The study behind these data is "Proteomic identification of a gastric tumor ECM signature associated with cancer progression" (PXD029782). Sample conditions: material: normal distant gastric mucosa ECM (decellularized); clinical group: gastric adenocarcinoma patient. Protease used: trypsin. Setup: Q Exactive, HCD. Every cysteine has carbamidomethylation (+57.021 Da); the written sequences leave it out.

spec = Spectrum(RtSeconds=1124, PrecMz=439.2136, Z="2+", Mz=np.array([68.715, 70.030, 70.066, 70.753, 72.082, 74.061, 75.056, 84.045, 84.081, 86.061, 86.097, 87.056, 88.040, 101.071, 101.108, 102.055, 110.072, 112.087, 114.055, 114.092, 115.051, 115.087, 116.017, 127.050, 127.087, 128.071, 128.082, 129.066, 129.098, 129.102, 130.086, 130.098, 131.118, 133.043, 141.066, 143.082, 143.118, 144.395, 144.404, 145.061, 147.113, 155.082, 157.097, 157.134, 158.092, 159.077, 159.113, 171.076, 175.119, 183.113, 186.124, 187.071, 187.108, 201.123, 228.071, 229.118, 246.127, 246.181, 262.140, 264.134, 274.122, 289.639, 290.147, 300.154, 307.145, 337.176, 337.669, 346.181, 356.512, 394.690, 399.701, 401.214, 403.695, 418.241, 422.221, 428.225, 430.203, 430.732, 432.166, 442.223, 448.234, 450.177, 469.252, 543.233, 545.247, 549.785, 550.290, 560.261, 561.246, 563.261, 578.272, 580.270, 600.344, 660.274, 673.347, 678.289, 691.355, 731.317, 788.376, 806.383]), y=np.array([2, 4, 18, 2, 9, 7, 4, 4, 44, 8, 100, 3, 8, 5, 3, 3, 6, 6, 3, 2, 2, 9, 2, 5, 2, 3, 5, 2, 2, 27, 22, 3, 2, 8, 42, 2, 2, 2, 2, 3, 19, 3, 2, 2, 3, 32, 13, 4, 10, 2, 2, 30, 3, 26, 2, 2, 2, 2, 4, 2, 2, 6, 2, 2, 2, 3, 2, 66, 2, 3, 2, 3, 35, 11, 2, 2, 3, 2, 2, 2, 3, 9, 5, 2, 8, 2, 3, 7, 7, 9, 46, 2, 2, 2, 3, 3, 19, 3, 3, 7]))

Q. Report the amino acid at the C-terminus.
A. K, that is, lysine.

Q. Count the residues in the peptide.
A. Length: 7 residues.

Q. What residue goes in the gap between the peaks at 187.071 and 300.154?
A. Difference 113.083, in line with leucine or isoleucine (L/I) (residue mass 113.084).

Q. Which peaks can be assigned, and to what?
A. 86.097 [Imm-L/I] | 346.181 [y5 2+] | 578.272 [y4] | 84.081 [Imm-K-NH3] | 403.695 [y6 2+] | 159.077 [a2] | 187.071 [b2] | 129.102 [y1-H2O] | 201.123 [int. DL-CO] | 130.086 [y1-NH3] | 691.355 [y5] | 147.113 [y1] | 418.241 [y3] | 133.043 [Imm-C(cam)] | 88.040 [Imm-D] | 545.247 [int. DLCR] | 561.246 [y4-NH3] | 806.383 [y6] | 560.261 [y4-H2O] | 289.639 [y4 2+] | 112.087 [Imm-R-NH3] | 262.140 [y2] | 401.214 [y3-NH3] | 788.376 [y6-H2O] | 337.176 [y5-H2O 2+] | 673.347 [y5-H2O] | 394.690 [y6-H2O 2+] | 731.317 [b6] | 101.108 [Imm-K] | 432.166 [int. CRD] | 229.118 [int. DL] | 300.154 [b3] | 274.122 [int. LC] | 337.669 [y5-NH3 2+] | 246.127 [int. LC-CO]

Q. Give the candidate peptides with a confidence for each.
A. ADLCRDK
Confidence in the match: 0.99

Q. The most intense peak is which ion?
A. m/z: 86.097 | Ion: Imm-L/I | Description: the immonium ion of leucine or isoleucine

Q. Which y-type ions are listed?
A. y1, y2, y3, y4, y5 and y6.

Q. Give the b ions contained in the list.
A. b2, b3 and b6.

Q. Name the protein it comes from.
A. Microfibrillar-associated protein 2 (MFAP2, P55001), residues 150 to 156.